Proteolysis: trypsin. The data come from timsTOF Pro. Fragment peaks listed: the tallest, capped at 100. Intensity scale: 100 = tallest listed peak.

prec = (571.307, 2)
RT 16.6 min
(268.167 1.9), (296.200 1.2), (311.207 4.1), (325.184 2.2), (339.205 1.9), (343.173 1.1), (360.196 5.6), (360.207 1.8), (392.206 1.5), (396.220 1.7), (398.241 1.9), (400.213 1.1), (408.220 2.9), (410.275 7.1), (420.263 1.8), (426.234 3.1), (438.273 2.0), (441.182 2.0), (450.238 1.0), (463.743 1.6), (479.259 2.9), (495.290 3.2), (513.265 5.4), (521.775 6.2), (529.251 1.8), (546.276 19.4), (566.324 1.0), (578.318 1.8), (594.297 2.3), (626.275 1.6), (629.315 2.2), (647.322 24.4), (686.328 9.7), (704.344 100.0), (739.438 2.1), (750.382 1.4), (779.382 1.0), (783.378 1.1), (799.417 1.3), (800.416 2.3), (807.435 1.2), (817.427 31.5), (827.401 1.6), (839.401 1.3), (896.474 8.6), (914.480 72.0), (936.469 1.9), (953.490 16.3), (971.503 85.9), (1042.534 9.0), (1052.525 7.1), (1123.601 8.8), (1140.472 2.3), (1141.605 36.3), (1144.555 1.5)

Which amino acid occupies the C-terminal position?
Arginine, symbol R.

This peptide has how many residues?
The peptide has 11 residues.

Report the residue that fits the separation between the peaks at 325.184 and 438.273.
The residue matching the gap of 113.089 is leucine or isoleucine (L/I), residue mass 113.084.

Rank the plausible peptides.
- VAGPLGTWNAR (99%)

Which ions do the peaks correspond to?
- internal-GPL, 268.17
- b4, 325.18
- y3-NH3, 343.17
- y3, 360.20
- y7-H2O^2+, 400.21
- a5, 410.28
- b5-H2O, 420.26
- b5, 438.27
- b6, 495.29
- y10-NH3^2+, 513.27
- y10^2+, 521.78
- y4-NH3, 529.25
- y4, 546.28
- y5-H2O, 629.32
- y5, 647.32
- y6-H2O, 686.33
- y6, 704.34
- y7-H2O, 799.42
- y7, 817.43
- y8, 914.48
- y9-H2O, 953.49
- y9, 971.50
- y10, 1042.53
- precursor, 1141.61

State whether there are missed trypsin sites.
None were missed.